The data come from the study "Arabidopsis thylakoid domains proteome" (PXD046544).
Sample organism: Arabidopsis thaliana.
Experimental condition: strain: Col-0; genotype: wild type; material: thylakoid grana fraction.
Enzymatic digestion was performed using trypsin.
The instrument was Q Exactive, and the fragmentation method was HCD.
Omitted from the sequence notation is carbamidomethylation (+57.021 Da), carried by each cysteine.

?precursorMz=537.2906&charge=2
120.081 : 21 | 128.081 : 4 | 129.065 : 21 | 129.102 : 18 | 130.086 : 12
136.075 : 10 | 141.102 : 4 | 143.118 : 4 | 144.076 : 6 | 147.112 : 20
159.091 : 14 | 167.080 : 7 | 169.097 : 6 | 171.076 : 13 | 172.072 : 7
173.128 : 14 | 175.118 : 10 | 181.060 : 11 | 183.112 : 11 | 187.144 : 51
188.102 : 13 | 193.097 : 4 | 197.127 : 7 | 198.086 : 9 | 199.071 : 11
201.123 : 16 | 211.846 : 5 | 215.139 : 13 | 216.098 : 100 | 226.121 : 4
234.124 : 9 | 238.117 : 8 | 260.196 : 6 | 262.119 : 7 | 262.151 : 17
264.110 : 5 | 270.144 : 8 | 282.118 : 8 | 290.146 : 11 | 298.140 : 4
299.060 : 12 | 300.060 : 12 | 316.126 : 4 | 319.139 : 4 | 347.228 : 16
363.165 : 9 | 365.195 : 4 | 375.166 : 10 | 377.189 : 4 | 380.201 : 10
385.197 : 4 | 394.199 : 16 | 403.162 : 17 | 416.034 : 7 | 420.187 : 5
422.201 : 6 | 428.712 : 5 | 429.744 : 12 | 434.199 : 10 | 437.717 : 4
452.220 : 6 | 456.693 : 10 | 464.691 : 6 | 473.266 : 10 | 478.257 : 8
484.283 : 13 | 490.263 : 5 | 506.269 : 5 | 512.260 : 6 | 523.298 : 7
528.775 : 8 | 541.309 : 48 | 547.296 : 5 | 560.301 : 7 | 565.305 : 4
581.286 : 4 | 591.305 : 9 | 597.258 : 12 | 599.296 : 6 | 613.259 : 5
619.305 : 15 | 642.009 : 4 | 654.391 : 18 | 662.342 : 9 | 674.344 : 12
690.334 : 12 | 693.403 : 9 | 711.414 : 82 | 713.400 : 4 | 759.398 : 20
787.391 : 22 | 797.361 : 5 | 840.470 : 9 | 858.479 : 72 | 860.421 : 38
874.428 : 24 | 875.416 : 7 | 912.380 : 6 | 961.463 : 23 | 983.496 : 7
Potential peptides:
- TNFGIGHSIK 99%
Modifications: none
Formula: C48H76N14O14
Theoretical neutral mass: 1072.5665 Da
Share of listed intensity explained: 50%
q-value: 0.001
Measured neutral mass: 1072.567 Da
Identified fragments: 120.081 (imm. F); 129.102 (y1-H2O); 130.086 (y1-NH3); 147.112 (y1); 173.128 (int. SI-CO); 183.112 (int. SI-H2O); 188.102 (a2); 198.086 (b2-H2O); 199.071 (b2-NH3); 201.123 (int. SI); 216.098 (b2); 234.124 (int. NF-CO); 260.196 (y2); 262.119 (int. NF); 262.151 (y5-H2O++); 264.110 (int. GHS-H2O); 282.118 (int. GHS); 319.139 (int. NFG); 347.228 (y3); 363.165 (b3); 365.195 (int. GIGH); 403.162 (b4-NH3); 420.187 (b4); 429.744 (y8++); 478.257 (y9-NH3++); 484.283 (y4); 523.298 (y5-H2O); 528.775 (precursor-NH3++); 541.309 (y5); 654.391 (y6); 693.403 (y7-H2O); 711.414 (y7); 797.361 (b8-NH3); 840.470 (y8-H2O); 858.479 (y8)